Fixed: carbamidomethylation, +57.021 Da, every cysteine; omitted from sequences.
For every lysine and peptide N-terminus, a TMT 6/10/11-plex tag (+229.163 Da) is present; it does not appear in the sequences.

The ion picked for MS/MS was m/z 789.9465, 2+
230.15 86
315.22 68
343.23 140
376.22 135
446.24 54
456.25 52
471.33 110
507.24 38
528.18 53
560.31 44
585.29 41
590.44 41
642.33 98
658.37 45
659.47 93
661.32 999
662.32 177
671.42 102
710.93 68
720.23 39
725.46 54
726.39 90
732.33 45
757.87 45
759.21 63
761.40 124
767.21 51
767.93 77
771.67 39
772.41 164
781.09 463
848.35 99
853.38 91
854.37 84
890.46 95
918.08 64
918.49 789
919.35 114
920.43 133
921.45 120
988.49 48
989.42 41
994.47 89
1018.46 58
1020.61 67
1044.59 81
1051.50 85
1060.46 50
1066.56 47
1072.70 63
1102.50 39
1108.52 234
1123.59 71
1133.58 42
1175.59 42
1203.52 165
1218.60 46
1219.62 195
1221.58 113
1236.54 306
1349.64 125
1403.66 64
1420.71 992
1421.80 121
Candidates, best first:
- IQGGGFEPGMK | very strong, 99%
Chemical formula: C65[13C]8H117N15[15N]2O19S
Share of listed intensity explained: 58%
Backbone bonds with an ion: 8 of 10
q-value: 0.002
Organism: Escherichia coli
Termini: one end was not made by the enzyme
Order not shown by the fragments: F6-E7, P8-G9
Peak annotations: a1 (315.22), b1 (343.23), y1 (376.22), b2 (471.33), y2 (507.24), b3 (528.18), b4 (585.29), b5 (642.33), y4 (661.32), y4 13C (662.32), a6 (761.40), b6-NH3 or y5-H2O (772.41), parent-H2O²⁺ (781.09), a7 (890.46), b7 (918.49), b7 13C (919.35), y6-NH3 (920.43), y7 (994.47), y8 (1051.50), y9 (1108.52), a10 (1175.59), b10 (1203.52), y10-H2O (1218.60), y10-NH3 (1219.62), y10 (1236.54)

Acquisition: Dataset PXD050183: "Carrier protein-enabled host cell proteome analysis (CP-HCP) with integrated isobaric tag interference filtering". This sample is of Escherichia coli origin. The sample: strain: DH5-alpha; material: cell lysate digest; medium: LB broth. Digestion was done with trypsin. The instrument in this experiment was Orbitrap Fusion; ions were fragmented by CID. Fragment masses are of low resolution, good to about 0.5 m/z.